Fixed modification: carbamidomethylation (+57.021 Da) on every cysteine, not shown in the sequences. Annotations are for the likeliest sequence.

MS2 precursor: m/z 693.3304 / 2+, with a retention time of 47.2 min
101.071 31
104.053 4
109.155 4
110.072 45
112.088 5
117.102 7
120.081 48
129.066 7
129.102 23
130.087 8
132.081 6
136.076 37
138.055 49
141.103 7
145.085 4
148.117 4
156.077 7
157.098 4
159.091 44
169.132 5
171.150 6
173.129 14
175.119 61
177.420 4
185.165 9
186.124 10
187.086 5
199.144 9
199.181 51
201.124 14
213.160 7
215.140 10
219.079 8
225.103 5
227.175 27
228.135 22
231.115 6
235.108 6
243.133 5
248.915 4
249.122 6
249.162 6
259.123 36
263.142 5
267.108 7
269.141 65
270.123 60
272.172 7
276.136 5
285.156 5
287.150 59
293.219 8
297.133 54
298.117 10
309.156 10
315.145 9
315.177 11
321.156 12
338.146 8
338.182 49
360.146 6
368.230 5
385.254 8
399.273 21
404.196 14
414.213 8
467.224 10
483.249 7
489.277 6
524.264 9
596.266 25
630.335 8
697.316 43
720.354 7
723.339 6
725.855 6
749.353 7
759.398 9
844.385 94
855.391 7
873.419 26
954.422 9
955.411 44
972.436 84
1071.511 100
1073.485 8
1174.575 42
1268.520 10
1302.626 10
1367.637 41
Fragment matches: 101.071: a1 | 112.088: immonium R-17 | 120.081: immonium F | 136.076: immonium Y | 159.091: immonium W | 175.119: y1 | 228.135: internal VQ | 249.122: internal FT | 276.136: internal QF | 287.150: a2 | 297.133: b2-18 | 298.117: b2-17 | 315.145: b2 | 321.156: y2-17 | 338.182: y2 | 414.213: b3 | 467.224: y3 | 524.264: b4-18 | 596.266: y4 | 697.316: y5 | 844.385: y6 | 954.422: y7-18 | 955.411: y7-17 | 972.436: y7 | 1071.511: y8
Shortlist:
1. QWVQFTEEYR	confident
Modifications: none | Theoretical neutral mass: 1384.6412 Da | Precursor mass error: +3.7 ppm | Explained intensity: 50% | Bond coverage: 8 of 9 | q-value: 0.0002 | Source protein: Permease (TPE_0415, S6A2R8) | Residues: 72-81 | Residues the ladder does not order: Q1-W2

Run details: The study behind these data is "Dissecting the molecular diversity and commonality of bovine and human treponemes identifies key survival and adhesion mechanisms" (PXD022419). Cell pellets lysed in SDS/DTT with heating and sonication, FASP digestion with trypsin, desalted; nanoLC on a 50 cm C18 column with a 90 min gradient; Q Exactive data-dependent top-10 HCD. Experimental condition: organism: Treponema pedis; material: cell pellet. Enzyme: trypsin. The spectra were recorded on Q Exactive.